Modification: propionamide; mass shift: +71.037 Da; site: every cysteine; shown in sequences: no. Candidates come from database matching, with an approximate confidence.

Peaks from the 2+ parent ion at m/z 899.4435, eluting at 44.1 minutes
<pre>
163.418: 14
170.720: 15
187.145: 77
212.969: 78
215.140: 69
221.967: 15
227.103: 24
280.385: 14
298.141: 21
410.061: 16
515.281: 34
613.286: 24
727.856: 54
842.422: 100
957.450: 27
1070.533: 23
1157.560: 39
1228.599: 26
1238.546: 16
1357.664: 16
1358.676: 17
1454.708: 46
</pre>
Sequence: TLEPEASLDPETPSPSK (0.99)
Modifications: none
Chemical formula: C77H124N18O31
Calculated monoisotopic mass: 1796.8680 Da
Mass error: +2.5 ppm
Intensity explained: 75%
Bond coverage: 9 of 16
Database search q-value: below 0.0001
Protein match: Ladinin 1 (LAD1, A0A3S5ZP82)
Taxon: Bos taurus
Neutral mass: 1796.872 Da
Annotation:
187.15: a2+
215.14: b2+
227.10: EP internal
298.14: PEA internal
515.28: y5+
727.86: y14++
842.42: y8+
957.45: y9+
1070.53: y10+
1157.56: y11+
1228.60: y12+
1357.66: y13+
1358.68: y13+ isotope
1454.71: y14+

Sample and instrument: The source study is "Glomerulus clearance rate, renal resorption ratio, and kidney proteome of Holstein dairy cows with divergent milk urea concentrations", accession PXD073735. Sample organism: Bos taurus. Recorded for this sample: strain: German Holstein; material: kidney cortex and medulla; medium: total mixed ration, 15% crude protein. The proteins underwent trypsin digestion. The instrument was Q Exactive HF.